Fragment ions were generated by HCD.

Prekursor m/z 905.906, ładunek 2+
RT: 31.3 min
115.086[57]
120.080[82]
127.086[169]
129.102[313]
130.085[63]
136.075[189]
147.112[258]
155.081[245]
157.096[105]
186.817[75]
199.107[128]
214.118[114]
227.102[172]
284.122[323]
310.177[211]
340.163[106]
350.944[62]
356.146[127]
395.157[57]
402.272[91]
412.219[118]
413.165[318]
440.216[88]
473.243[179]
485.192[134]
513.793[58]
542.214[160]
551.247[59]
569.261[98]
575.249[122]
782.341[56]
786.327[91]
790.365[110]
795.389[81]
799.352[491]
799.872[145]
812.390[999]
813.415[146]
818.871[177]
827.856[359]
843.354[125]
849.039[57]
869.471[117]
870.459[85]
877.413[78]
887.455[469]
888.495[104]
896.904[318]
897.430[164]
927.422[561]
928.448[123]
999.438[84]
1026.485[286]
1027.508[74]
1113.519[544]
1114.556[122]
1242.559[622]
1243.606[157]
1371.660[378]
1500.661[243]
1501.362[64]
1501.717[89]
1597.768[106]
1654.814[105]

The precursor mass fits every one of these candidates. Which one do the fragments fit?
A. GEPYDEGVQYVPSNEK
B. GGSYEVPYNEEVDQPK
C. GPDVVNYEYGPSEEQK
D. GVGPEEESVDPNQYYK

D: GVGPEEESVDPNQYYK. Matches among the b and y ions: 3 for A, 2 for B, 3 for C and 17 for D.

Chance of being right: 0.99
Identified fragments: 147.112: y1+, 310.177: y2+, 473.243: y3+, 812.390: y6+, 927.422: y7+, 1026.485: y8+, 1113.519: y9+, 1242.559: y10+, 1500.661: y12+, 799.352: y13++, 827.856: y14++, 877.413: y15++, 157.096: b2+, 214.118: b3+, 440.216: b5+, 569.261: b6+, 999.438: b10+, 130.085: y1-NH3+, 818.871: y14-H2O++, 551.247: b6-H2O+, 129.102: a2+, 412.219: a5+, 896.904: prec-H2O++, 127.086: internal-GP-CO, 155.081: internal-GP, 199.107: internal-PE-CO, 227.102: internal-PE, 284.122: internal-GPE, 340.163: internal-PNQ, 356.146: internal-PEE, 413.165: internal-GPEE, 136.075: imm(Y)